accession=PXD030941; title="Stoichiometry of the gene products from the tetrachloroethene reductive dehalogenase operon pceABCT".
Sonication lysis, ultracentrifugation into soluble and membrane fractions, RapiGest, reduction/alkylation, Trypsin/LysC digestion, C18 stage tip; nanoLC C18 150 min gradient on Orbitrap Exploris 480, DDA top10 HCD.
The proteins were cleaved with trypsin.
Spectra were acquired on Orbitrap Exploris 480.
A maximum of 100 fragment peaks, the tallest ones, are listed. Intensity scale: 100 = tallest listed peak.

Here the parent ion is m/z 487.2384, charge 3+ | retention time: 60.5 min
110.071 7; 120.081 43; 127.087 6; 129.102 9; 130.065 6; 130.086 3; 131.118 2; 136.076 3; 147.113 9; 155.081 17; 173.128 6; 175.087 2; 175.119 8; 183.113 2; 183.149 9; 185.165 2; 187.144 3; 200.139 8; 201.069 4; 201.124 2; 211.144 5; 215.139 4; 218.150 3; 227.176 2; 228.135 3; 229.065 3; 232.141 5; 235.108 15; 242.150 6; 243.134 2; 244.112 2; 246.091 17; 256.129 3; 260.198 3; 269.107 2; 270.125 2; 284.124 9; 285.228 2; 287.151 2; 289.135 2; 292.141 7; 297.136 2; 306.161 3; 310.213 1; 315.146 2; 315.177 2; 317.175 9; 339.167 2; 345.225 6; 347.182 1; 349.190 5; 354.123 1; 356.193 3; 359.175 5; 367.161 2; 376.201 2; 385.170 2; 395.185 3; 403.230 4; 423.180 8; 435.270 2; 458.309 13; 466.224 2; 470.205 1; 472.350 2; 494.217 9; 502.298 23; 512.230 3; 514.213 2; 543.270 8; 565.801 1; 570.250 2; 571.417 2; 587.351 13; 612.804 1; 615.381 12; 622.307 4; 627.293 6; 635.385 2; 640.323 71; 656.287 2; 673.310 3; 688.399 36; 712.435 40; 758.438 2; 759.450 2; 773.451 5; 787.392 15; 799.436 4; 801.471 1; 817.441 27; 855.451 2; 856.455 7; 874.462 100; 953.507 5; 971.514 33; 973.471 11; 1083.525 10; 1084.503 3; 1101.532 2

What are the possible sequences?
#1 MNIQWFPGHMAK | 99%

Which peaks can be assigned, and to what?
640.323  y(6)
120.081  Imm-F
246.091  b(2)
787.392  y(7)
973.471  y(8)
494.217  int PGHMA
129.102  y(1)-18
147.113  y(1)
423.180  int PGHM
543.270  y(5)
200.139  y(2)-18
110.071  Imm-H
292.141  int PGH
359.175  b(3)
349.190  y(3)
130.086  y(1)-17
1084.503  y(9)-17
356.193  int NIQ
229.065  b(2)-17
673.310  b(5)
218.150  y(2)
201.124  y(2)-17
656.287  b(5)-17
1101.532  y(9)
470.205  b(4)-17

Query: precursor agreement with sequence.
The theoretical m/z is 487.2373, which gives an error of +2.3 ppm.

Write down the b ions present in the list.
b2, b3 and b5.

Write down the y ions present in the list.
y1, y2, y3, y5, y6, y7, y8 and y9.